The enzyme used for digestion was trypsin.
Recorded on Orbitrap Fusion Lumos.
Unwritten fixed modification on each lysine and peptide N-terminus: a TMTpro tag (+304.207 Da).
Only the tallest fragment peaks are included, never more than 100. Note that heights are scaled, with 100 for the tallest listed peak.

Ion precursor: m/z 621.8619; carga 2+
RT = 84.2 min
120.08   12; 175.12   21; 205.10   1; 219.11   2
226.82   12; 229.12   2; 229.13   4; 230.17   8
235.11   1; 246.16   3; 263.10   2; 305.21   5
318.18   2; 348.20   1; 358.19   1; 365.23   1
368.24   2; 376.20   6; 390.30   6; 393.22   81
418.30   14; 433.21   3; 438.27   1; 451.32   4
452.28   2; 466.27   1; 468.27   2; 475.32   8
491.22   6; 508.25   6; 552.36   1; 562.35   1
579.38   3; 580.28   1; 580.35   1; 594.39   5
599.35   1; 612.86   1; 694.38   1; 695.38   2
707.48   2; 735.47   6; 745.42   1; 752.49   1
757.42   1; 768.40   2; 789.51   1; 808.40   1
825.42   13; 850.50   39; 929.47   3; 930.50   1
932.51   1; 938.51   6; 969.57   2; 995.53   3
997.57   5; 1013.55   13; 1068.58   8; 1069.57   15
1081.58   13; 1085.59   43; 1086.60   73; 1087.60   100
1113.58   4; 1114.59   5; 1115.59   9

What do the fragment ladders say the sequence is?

The neutral mass of the precursor (m/z 621.8619, 2+) is 1241.709 Da.

Here is the y series, read from the C-terminus and starting from water plus a proton (19.018):
y1 175.12: +156.10 = R
y2 246.16: +71.04 = A
y3 393.22: +147.06 = F
y4 508.25: +115.03 = D
y6 768.40: +260.15 = a mass that would fit F + L/I
y7 825.42: +57.02 = G
The last y ion falls 417.30 short of MH+, which corresponds to L/I with the terminal +304.21

b fragments, read from the N-terminus, starting with one proton (1.007):
b1 418.30: +417.29 = L/I with the terminal +304.21
b2 475.32: +57.02 = G
b4 735.47: +260.15 = a mass that would fit F + L/I
b5 850.50: +115.03 = D
b6 997.57: +147.07 = F
From the final b ion to the full peptide (MH+, water subtracted): 227.14 = a mass that would fit A + R, or L/I + N, or Q + V

Together the steps give LG{260.15}DFAR, with each open stretch written as its mass. L is written for L/I.

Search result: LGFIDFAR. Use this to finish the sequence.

The gap of 260.15 is FI, calculated 260.152.
The peptide's calculated mass is 1241.709 Da.

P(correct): 0.99
Annotated peaks:
ion	m/z
immonium F	120.08
y1+	175.12
y2-NH3+	229.13
y2+	246.16
cleaved tag	305.21
internal-GFI	318.18
y3-NH3+	376.20
a1+	390.30
y3+	393.22
b1+	418.30
internal-GFID	433.21
b2+	475.32
y4-NH3+	491.22
y4+	508.25
a3+	594.39
p-H2O++	612.86
a4+	707.48
b4+	735.47
y6+	768.40
y7-NH3+	808.40
y7+	825.42
b5+	850.50
a6+	969.57
b6+	997.57